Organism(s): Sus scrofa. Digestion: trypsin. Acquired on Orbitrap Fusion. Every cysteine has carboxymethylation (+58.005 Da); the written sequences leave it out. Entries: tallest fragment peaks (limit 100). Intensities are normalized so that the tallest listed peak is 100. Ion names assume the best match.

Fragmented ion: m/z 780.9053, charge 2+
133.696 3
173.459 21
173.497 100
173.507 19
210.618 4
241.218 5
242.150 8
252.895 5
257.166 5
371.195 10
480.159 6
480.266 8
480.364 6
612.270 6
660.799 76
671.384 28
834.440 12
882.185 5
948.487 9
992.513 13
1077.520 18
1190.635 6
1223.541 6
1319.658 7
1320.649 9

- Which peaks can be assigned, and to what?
  y6: 671.384
y7: 834.440
y8: 948.487
y9: 1077.520
y10: 1190.635
y11: 1319.658
b2: 242.150
b3: 371.195

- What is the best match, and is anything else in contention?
  LQELENYPGIQTR 0.99

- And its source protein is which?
  Dehydrogenase/reductase SDR family member 6 (BDH2, A0A8D1NLI5), residues 43 to 55.

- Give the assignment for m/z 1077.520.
  The ion y9 accounts for m/z 1077.520: the last 9 residues (ENYPGIQTR), charge 1+.

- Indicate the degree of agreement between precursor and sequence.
  The calculated m/z comes out at 780.9045, for an error of +1.1 ppm.

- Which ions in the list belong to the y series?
  y6, y7, y8, y9, y10 and y11.